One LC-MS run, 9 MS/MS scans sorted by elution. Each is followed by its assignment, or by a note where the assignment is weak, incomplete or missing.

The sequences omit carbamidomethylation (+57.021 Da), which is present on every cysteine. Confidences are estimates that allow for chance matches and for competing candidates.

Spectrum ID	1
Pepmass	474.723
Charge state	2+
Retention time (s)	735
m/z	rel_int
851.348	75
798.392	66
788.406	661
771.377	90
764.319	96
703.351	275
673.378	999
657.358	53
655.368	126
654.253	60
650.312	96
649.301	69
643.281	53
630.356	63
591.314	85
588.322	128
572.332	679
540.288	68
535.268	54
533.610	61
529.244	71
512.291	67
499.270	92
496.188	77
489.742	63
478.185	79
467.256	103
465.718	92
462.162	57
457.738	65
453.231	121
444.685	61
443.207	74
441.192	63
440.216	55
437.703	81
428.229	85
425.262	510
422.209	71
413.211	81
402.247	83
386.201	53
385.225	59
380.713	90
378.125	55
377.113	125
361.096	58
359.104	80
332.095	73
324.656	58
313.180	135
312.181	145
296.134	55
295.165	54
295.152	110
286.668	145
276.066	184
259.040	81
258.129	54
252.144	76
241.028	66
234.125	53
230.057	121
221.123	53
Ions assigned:
- 312.181: y2
- 425.262: y3
- 572.332: y4
- 286.668: y4^2+
- 673.378: y5
- 788.406: y6
- 276.066: b2
- 377.113: b3
- 295.152: y2-NH3
- 655.368: y5-H2O
- 771.377: y6-NH3
- 359.104: b3-H2O
- 465.718: precursor-H2O^2+
- 499.270: internal TFIH
Best match: CDTFIHR
Probability: 0.99
Next best: n/a
Bonds covered: 5 of 6 | Neutral mass: 947.431 Da | Order not fixed by the main ion series: H6-R7

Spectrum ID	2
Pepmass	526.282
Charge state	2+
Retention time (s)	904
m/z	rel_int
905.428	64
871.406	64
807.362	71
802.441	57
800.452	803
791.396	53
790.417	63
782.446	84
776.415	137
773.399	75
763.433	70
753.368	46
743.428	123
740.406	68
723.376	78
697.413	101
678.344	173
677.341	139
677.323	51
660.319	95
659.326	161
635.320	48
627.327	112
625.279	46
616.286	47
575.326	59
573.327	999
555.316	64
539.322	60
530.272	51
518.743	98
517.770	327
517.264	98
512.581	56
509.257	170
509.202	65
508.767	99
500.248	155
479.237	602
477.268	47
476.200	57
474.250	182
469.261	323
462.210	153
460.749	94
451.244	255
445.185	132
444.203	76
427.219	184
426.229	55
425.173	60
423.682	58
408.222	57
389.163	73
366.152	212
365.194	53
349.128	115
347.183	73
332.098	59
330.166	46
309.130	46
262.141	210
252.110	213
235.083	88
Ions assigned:
- 262.141: y2
- 573.327: y5
- 743.428: y7
- 800.452: y8
- 469.261: y9^2+
- 252.110: b2
- 309.130: b3
- 366.152: b4
- 479.237: b5
- 677.341: b7
- 790.417: b8
- 555.316: y5-H2O
- 782.446: y8-H2O
- 460.749: y9-NH3^2+
- 235.083: b2-NH3
- 349.128: b4-NH3
- 462.210: b5-NH3
- 659.326: b7-H2O
- 660.319: b7-NH3
- 330.166: b7-H2O^2+
- 773.399: b8-NH3
- 451.244: a5
- 517.770: precursor-NH3^2+
- 365.194: internal HGGI
- 427.219: internal PTID
Best match: NHGGIPTIDK
Probability: 0.99
Next best: n/a
Bonds covered: 7 of 9 | Neutral mass: 1050.549 Da | Order not fixed by the main ion series: P6-T7, D9-K10

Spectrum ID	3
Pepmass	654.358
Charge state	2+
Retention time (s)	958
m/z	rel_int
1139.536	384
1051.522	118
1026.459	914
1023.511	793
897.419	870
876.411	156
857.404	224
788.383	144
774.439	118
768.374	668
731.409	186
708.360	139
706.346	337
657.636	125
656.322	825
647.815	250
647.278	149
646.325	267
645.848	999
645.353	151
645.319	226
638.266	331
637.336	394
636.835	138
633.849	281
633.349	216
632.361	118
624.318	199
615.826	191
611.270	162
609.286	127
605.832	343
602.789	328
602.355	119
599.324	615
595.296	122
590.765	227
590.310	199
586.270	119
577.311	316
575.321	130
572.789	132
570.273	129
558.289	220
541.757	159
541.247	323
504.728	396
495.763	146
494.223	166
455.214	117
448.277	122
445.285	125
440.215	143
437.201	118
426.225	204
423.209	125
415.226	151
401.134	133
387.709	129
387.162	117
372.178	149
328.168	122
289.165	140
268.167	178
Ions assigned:
- 602.355: y5
- 731.409: y6
- 1023.511: y8
- 590.310: y9^2+
- 577.311: b4
- 706.346: b5
- 558.289: b9-H2O^2+
- 645.353: precursor-H2O^2+
- 645.848: precursor-NH3^2+
- 372.178: internal EEI
Best match: KRYEEILNSR
Probability: 0.90
Next best: n/a
Bonds covered: 4 of 9 | Neutral mass: 1306.701 Da | Order not fixed by the main ion series: Y3-E4, I6-R10

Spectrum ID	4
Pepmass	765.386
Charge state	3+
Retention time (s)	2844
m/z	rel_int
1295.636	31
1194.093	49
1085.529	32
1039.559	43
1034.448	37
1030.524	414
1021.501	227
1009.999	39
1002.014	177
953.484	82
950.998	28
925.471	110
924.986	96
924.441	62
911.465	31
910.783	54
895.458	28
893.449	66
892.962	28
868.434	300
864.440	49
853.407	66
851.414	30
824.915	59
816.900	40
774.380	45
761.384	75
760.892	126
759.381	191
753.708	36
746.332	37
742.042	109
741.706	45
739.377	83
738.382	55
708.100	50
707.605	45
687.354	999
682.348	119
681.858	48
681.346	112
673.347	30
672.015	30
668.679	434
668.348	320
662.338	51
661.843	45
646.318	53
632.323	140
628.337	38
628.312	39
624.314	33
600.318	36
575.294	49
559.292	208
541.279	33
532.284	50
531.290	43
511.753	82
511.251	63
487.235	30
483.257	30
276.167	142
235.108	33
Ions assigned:
- 276.167: y2
- 738.382: y6
- 853.407: y7
- 924.441: y8
- 1021.501: y9
- 511.251: y9^2+
- 575.294: y10^2+
- 632.323: y11^2+
- 681.858: y12^2+
- 760.892: y14^2+
- 824.915: y15^2+
- 868.434: y16^2+
- 924.986: y17^2+
- 953.484: y18^2+
- 1002.014: y19^2+
- 668.348: y19^3+
- 1030.524: y20^2+
- 687.354: y20^3+
- 741.706: y21^3+
- 235.108: b2
- 559.292: b6
- 646.318: b7
- 774.380: b8
- 1009.999: b20^2+
- 673.347: y12-NH3^2+
- 541.279: b6-H2O
- 628.312: b7-H2O
- 628.337: b13-H2O^2+
- 531.290: a6
- 759.381: precursor-H2O^3+
- 483.257: internal PGLSQ
- 668.679: y19^3+ M+1
- 742.042: y21^3+ M+1
Best match: AYGPGLSQGTVNKPADFTVDTR
Probability: 0.99
Next best: n/a
Bonds covered: 16 of 21 | Neutral mass: 2293.136 Da | Order not fixed by the main ion series: G9-T10, F17-D20, T21-R22

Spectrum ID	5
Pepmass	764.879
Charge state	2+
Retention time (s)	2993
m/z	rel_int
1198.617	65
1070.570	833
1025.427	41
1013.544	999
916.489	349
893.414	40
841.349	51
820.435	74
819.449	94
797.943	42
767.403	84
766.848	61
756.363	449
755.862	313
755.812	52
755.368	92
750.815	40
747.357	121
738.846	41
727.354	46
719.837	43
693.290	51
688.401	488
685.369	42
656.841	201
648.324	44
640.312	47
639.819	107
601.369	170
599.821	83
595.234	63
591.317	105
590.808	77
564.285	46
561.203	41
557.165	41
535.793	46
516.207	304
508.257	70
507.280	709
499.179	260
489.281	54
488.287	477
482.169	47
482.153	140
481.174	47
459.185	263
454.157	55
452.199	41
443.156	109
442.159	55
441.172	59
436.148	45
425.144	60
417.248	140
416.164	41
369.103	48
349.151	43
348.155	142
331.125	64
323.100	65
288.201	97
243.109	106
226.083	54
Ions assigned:
- 288.201: y2
- 417.248: y3
- 488.287: y4
- 601.369: y5
- 688.401: y6
- 819.449: y7
- 916.489: y8
- 1013.544: y9
- 507.280: y9^2+
- 1070.570: y10
- 535.793: y10^2+
- 1198.617: y11
- 599.821: y11^2+
- 656.841: y12^2+
- 331.125: b3
- 459.185: b4
- 516.207: b5
- 841.349: b8
- 590.808: y11-H2O^2+
- 648.324: y12-NH3^2+
- 441.172: b4-H2O
- 442.159: b4-NH3
- 499.179: b5-NH3
- 693.290: b7-NH3
- 755.862: precursor-H2O^2+
- 756.363: precursor-NH3^2+
- 243.109: internal NQ
Best match: TDNQGPPMSIAEIR
Probability: 0.99
Next best: n/a
Bonds covered: 11 of 13 | Neutral mass: 1527.743 Da | Order not fixed by the main ion series: T1-D2, I13-R14

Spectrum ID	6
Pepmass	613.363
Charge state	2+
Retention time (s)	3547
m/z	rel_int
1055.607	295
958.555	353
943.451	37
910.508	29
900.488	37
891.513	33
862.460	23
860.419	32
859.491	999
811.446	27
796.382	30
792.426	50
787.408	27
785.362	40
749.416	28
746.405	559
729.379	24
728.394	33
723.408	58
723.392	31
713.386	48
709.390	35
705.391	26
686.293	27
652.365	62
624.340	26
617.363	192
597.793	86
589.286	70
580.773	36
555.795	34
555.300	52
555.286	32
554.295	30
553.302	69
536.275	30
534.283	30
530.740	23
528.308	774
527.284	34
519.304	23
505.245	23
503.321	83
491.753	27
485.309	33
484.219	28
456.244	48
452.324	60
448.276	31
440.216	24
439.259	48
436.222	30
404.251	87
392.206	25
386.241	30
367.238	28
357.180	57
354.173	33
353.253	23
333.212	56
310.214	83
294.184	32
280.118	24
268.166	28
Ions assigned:
- 333.212: y3
- 404.251: y4
- 503.321: y5
- 617.363: y6
- 746.405: y7
- 859.491: y8
- 958.555: y9
- 1055.607: y10
- 528.308: y10^2+
- 268.166: b3
- 367.238: b4
- 723.408: b7
- 386.241: y4-H2O
- 485.309: y5-H2O
- 728.394: y7-H2O
- 729.379: y7-NH3
- 519.304: y10-H2O^2+
- 705.391: b7-H2O
- 310.214: internal LPV
- 357.180: internal LEN
- 439.259: internal PVLE
- 456.244: internal VLEN
- 553.302: internal PVLEN
- 652.365: internal PVLENV
Best match: GLPVLENVASVK
Probability: 0.99
Next best: n/a
Bonds covered: 8 of 11 | Neutral mass: 1224.711 Da | Order not fixed by the main ion series: G1-L2, S10-K12

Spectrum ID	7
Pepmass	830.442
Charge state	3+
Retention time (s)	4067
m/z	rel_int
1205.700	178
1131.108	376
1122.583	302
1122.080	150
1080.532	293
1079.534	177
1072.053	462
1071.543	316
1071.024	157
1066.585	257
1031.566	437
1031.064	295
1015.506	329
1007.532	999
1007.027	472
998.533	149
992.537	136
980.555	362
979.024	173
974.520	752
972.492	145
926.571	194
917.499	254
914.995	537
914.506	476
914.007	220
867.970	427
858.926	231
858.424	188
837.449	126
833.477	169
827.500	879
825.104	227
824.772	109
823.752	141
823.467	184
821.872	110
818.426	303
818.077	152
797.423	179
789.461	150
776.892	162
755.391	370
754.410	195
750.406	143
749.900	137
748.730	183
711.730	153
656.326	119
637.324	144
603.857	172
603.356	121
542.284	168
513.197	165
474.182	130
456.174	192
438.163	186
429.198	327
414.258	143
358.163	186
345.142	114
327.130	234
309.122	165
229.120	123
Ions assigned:
- 867.970: y15^2+
- 1031.064: y18^2+
- 1066.585: y19^2+
- 1131.108: y20^2+
- 754.410: y20^3+
- 229.120: b2
- 358.163: b3
- 429.198: b4
- 542.284: b5
- 656.326: b6
- 755.391: b7
- 979.024: b18^2+
- 837.449: b8-NH3
- 1071.543: b20-NH3^2+
- 824.772: precursor-NH3^3+
- 825.104: precursor-NH3^3+ M+1
- 1031.566: y18^2+ M+1
- 1072.053: b20-NH3^2+ M+1
Best match: VEEAINVVHLLAEKTPVNSDRR
Probability: 0.90
Next best: n/a
Bonds covered: 7 of 21 | Neutral mass: 2488.304 Da | Order not fixed by the main ion series: V1-E2, V8-N18, S19-R22

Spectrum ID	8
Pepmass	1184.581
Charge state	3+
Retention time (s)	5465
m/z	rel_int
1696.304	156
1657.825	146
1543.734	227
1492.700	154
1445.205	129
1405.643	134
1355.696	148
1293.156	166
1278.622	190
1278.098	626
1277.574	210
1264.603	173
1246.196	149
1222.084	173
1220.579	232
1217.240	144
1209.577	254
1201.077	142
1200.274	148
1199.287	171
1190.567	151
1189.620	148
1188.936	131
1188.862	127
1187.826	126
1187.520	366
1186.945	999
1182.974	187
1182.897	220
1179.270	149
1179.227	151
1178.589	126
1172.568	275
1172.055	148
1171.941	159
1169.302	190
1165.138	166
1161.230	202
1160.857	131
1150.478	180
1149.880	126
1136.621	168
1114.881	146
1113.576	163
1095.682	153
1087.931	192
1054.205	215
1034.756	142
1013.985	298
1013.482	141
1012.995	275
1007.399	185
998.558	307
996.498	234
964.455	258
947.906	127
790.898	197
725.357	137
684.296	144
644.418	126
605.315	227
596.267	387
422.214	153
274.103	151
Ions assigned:
- 998.558: y9
- 1113.576: y10
- 1355.696: y12
- 596.267: b5
- 1012.995: b18^2+
- 1277.574: b23^2+
- 605.315: y11-NH3^2+
- 1278.098: y23-NH3^2+
- 1178.589: precursor-H2O^3+
Best match: THLEDALSLGRPMM[Oxidation]IEDVGDELDPALDNVLEK
Probability: 0.35
Next best: THLEDALSLGRPM[Oxidation]MIEDVGDELDPALDNVLEK - 0.25
Positional isomers that this scan does not fully resolve.
Neutral mass: 3550.721 Da

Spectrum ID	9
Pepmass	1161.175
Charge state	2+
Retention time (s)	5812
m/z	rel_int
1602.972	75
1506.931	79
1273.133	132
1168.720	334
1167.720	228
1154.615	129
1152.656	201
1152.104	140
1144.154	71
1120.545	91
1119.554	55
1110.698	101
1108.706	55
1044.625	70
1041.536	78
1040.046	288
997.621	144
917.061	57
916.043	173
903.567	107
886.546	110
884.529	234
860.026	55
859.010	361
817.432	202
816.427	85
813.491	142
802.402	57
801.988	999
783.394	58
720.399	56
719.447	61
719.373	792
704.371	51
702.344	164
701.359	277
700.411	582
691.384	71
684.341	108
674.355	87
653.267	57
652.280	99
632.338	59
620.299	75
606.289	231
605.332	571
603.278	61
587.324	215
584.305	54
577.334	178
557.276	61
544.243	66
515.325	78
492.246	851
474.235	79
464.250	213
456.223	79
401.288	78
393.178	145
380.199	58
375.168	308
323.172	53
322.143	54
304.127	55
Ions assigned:
- 401.288: y3
- 515.325: y4
- 700.411: y6
- 813.491: y7
- 884.529: y8
- 997.621: y9
- 1110.698: y10
- 1167.720: y11
- 1602.972: y15
- 801.988: y15^2+
- 859.010: y16^2+
- 322.143: b3
- 393.178: b4
- 492.246: b5
- 605.332: b6
- 719.373: b7
- 816.427: b8
- 1041.536: b10
- 1154.615: b11
- 304.127: b3-H2O
- 375.168: b4-H2O
- 474.235: b5-H2O
- 587.324: b6-H2O
- 701.359: b7-H2O
- 702.344: b7-NH3
- 464.250: a5
- 577.334: a6
- 1152.656: precursor-NH3^2+
- 323.172: internal PPQ
Best match: SFSAVINPPQIGILAIGQNLLR
Probability: 0.99
Next best: n/a
Bonds covered: 15 of 21 | Neutral mass: 2320.335 Da | Order not fixed by the main ion series: S1-S3, P9-Q10, G17-Q18, L20-R22

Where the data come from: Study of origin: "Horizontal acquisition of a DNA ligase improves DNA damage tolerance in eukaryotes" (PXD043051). Species of origin: Adineta vaga. Recorded for this sample: material: whole animal soluble protein extract. The protease used was trypsin. The experiment used timsTOF Pro as its mass spectrometer.